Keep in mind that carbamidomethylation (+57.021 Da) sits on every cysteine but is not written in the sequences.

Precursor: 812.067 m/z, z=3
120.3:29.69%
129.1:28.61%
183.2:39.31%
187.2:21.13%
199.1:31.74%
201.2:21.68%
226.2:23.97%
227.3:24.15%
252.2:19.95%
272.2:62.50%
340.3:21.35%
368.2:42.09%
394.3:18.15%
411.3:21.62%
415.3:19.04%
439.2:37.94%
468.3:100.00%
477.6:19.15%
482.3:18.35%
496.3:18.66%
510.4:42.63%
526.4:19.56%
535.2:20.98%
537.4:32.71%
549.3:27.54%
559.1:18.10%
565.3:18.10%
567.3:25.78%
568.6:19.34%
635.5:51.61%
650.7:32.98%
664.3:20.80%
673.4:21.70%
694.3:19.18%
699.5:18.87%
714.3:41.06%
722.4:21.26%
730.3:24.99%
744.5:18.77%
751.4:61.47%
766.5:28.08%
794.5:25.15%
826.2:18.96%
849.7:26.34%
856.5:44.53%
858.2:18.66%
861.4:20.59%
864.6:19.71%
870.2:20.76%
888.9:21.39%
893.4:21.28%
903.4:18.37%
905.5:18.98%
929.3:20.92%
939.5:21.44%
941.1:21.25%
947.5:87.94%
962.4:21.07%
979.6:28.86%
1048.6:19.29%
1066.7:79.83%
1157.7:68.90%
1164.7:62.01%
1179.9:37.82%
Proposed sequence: GPAAAAAGYGCPLLSDLTLS[Phospho]PVPR
Match confidence: 98%
Elemental formula: C104H169N28O35PS
Intensity explained: 52%
Organism: Homo sapiens
Interpreted peaks: 468.3 = y4, 947.5 = b11, 1066.7 = y10-98, 1157.7 = b13, 272.2 = y2, 1164.7 = y10, 751.4 = y7-98, 635.5 = y5, 510.4 = b7, 368.2 = b5, 439.2 = b6, 1179.9 = y11-98, 537.4 = y5-98, 979.6 = y9-98, 549.3 = b8-18, 849.7 = y7, 567.3 = b8, 730.3 = b9 or y6-18, 226.2 = b3, 411.3 = a6, 340.3 = a5, 864.6 = y8-98, 744.5 = y13^2+

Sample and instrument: The sample was sourced from Homo sapiens. Conditions of this sample: material: formalin-fixed paraffin-embedded brain tissue; clinical group: glioblastoma multiforme. For these measurements the instrument was Orbitrap Fusion Lumos. Fragment m/z values are accurate only to about 0.5.